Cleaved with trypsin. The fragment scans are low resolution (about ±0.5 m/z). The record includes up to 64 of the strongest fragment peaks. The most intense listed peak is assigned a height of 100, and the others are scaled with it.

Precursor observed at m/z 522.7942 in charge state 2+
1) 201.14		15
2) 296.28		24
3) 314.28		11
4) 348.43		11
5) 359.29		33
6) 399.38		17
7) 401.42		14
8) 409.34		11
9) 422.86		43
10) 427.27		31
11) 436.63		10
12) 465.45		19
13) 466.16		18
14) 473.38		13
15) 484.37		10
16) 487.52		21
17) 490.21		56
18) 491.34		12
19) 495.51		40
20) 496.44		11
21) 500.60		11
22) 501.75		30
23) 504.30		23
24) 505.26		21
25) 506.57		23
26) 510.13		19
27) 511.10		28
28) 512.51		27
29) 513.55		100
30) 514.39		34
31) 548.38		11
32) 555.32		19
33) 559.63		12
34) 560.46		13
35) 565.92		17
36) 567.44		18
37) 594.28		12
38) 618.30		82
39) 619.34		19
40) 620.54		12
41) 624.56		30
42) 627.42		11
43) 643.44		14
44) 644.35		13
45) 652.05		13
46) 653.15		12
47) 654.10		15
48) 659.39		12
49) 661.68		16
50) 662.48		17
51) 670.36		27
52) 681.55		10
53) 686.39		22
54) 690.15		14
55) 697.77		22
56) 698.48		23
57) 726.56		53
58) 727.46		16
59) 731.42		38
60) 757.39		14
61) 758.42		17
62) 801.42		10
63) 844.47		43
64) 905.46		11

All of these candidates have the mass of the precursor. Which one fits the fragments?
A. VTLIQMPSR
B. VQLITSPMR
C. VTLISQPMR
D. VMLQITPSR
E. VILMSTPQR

It's A: VTLIQMPSR.

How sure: probable
Fragment matches: y3 (359.29), y4 (490.21), y5 (618.30), y6 (731.42), y7 (844.47), y7²⁺ (422.86), y8²⁺ (473.38), b2 (201.14), b3 (314.28), b4 (427.27), b5 (555.32), b6 (686.39), b3-H2O (296.28), b4-H2O (409.34), precursor-H2O²⁺ (513.55), y4 M+1 (491.34), y5 M+1 (619.34)